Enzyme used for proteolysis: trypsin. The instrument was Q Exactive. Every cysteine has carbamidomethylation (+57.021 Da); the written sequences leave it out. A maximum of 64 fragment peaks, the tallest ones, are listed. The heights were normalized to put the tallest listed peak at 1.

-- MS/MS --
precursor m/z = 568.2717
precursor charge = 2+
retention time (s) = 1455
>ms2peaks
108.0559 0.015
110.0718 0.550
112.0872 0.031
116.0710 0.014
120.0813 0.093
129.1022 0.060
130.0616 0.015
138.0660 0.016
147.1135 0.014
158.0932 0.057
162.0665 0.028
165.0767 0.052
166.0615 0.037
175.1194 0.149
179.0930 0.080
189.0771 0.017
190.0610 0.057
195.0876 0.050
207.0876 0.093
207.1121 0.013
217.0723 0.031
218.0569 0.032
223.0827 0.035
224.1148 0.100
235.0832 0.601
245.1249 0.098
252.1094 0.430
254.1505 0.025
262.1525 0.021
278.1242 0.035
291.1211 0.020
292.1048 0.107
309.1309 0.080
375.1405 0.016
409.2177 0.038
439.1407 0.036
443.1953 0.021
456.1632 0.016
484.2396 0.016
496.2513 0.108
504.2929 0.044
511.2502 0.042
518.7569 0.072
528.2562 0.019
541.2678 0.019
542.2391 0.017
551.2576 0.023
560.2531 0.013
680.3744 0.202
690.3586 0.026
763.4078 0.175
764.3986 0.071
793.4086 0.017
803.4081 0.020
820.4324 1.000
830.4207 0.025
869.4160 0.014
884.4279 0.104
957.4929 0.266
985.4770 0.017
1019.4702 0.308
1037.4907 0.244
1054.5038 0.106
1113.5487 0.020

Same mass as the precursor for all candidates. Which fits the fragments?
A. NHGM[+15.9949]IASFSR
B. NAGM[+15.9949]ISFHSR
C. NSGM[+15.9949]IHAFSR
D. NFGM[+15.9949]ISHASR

A. Matches (b and y ions) = 10 for A, 3 for B, 4 for C and 3 for D.

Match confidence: confident, 99%
Fragment matches:
ion	m/z
y1	175.1194
y2	262.1525
y3	409.2177
y4	496.2513
y6	680.3744
y8	884.4279
y9++	511.2502
b2	252.1094
b3	309.1309
b4	456.1632
y1-NH3	158.0932
y2-NH3	245.1249
y7-CH4SO	763.4078
y8-CH4SO	820.4324
y9-CH4SO	957.4929
b2-NH3	235.0832
b3-H2O	291.1211
b3-NH3	292.1048
b4-NH3	439.1407
a2	224.1148
internal-HG	195.0876
immonium H	110.0718
immonium R-NH3	112.0872
immonium F	120.0813